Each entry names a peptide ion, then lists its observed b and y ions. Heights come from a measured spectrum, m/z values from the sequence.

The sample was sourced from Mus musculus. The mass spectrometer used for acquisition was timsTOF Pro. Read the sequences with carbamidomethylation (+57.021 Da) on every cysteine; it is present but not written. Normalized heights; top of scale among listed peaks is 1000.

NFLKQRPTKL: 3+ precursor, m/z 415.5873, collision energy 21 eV
371.732,287 (y6^2)
375.203,387 (b3)
435.780,527 (y7^2)
458.297,360 (y4)
492.322,626 (y8^2)
493.283,387 (b8^2)
557.330,633 (b9^2)
565.856,1000 (y9^2)
614.398,327 (y5)
742.457,180 (y6)
870.552,567 (y7)
985.558,287 (b8)

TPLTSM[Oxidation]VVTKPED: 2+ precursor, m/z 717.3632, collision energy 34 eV
312.192,403 (b3)
360.140,1000 (y3)
413.239,537 (b4)
488.235,376 (y4)
500.271,591 (b5)
589.283,792 (y5)
647.307,557 (b6)
688.351,309 (y6)
746.375,403 (b7)
787.420,128 (y7)
845.444,295 (b8)
934.455,356 (y8)
946.491,396 (b9)
1021.487,685 (y9)
1074.586,651 (b10)

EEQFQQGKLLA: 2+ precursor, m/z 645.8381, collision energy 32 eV
316.223,1000 (y3)
387.151,554 (b3)
501.340,487 (y5)
534.219,771 (b4)
629.398,297 (y6)
662.278,865 (b5)
757.457,933 (y7)
847.358,554 (b7)
904.525,554 (y8)
975.453,622 (b8)
1032.584,473 (y9)
1088.537,608 (b9)

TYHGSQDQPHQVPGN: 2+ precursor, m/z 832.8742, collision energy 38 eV
386.203,677 (y4)
402.177,280 (b3)
546.231,226 (b5)
651.321,108 (y6)
674.289,473 (b6)
748.374,1000 (y7)
789.316,344 (b7)
917.375,720 (b8)
991.459,290 (y9)

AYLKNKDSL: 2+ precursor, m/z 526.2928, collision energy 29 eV
334.161,165 (y3)
348.192,242 (b3)
462.256,404 (y4)
476.287,105 (b4)
576.299,530 (y5)
590.330,175 (b5)
704.394,1000 (y6)
718.425,270 (b6)
817.478,670 (y7)
833.452,203 (b7)
920.484,154 (b8)
980.541,172 (y8)

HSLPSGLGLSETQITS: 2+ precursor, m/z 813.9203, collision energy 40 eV
320.182,828 (y3)
338.182,709 (b3)
448.240,677 (y4)
522.267,97 (b5)
549.288,817 (y5)
579.289,538 (b6)
678.330,462 (y6)
692.373,774 (b7)
749.394,720 (b8)
765.362,333 (y7)
862.478,1000 (b9)
878.447,97 (y8)
935.468,527 (y9)
949.510,677 (b10)
1078.553,828 (b11)

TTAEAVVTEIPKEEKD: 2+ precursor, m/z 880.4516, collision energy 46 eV
391.182,741 (y3)
403.182,839 (b4)
474.219,1000 (b5)
520.225,494 (y4)
573.288,839 (b6)
672.356,729 (b7)
745.373,951 (y6)
773.404,889 (b8)
858.457,531 (y7)
902.447,741 (b9)
987.499,506 (y8)
1015.531,358 (b10)
1088.547,568 (y9)

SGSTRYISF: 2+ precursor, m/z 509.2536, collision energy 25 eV
366.202,159 (y3)
489.242,240 (b5)
529.266,326 (y4)
652.305,542 (b6)
685.367,74 (y5)
765.389,1000 (b7)
786.414,326 (y6)
852.421,740 (b8)
873.446,481 (y7)
930.468,116 (y8)

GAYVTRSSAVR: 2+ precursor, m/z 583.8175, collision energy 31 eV
345.224,359 (y3)
391.198,283 (b4)
432.257,531 (y4)
492.245,400 (b5)
519.289,1000 (y5)
648.346,559 (b6)
675.390,62 (y6)
776.437,269 (y7)
822.410,124 (b8)
875.506,414 (y8)
893.448,262 (b9)
992.516,455 (b10)

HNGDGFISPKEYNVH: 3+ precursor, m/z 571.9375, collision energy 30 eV
309.131,60 (b3)
369.188,333 (y3)
371.169,318 (b7^2)
424.158,343 (b4)
443.725,1000 (y7^2)
481.179,279 (b5)
487.241,627 (y8^2)
532.251,338 (y4)
543.783,358 (y9^2)
591.781,358 (b11^2)
628.247,627 (b6)
645.828,423 (y11^2)
661.294,353 (y5)
673.312,423 (b12^2)
703.341,398 (y12^2)
730.334,443 (b13^2)
731.852,289 (y13^2)
741.331,677 (b7)
779.868,308 (b14^2)
788.873,468 (y14^2)
789.389,259 (y6)
828.363,274 (b8)
886.442,453 (y7)
973.474,239 (y8)
1053.511,179 (b10)
1086.558,45 (y9)

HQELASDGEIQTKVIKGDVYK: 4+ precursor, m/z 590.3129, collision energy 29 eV
395.167,1000 (b3)
508.251,857 (b4)
579.289,792 (b5)
581.293,610 (y5)
709.388,545 (y6)
760.938,818 (y13^2)
789.448,766 (y14^2)
822.472,584 (y7)
838.369,779 (b8)
846.962,1000 (y15^2)
921.540,480 (y8)
967.412,442 (b9)

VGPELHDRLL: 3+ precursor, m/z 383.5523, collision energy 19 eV
327.190,223 (y5^2)
374.685,108 (b7^2)
383.193,117 (b4)
383.732,144 (y6^2)
401.287,126 (y3)
448.253,188 (y7^2)
496.277,83 (b5)
496.780,641 (y8^2)
516.314,158 (y4)
525.291,1000 (y9^2)
653.373,359 (y5)
748.362,22 (b7)
766.457,192 (y6)
895.500,305 (y7)

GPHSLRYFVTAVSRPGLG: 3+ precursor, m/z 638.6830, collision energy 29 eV
324.682,632 (b6^2)
343.198,808 (y4)
406.214,448 (b7^2)
429.246,624 (y9^2)
479.748,1000 (b8^2)
499.299,272 (y5)
529.283,784 (b9^2)
579.806,400 (b10^2)
586.331,552 (y6)
615.325,408 (b11^2)
664.859,624 (b12^2)
685.399,496 (y7)
708.375,448 (b13^2)
711.896,728 (y13^2)
756.436,664 (y8)
768.438,456 (y14^2)
786.426,344 (b14^2)
811.421,272 (b7)
811.954,856 (y15^2)
857.484,512 (y9)
880.484,720 (y16^2)
956.552,176 (y10)
958.489,88 (b8)
1057.558,72 (b9)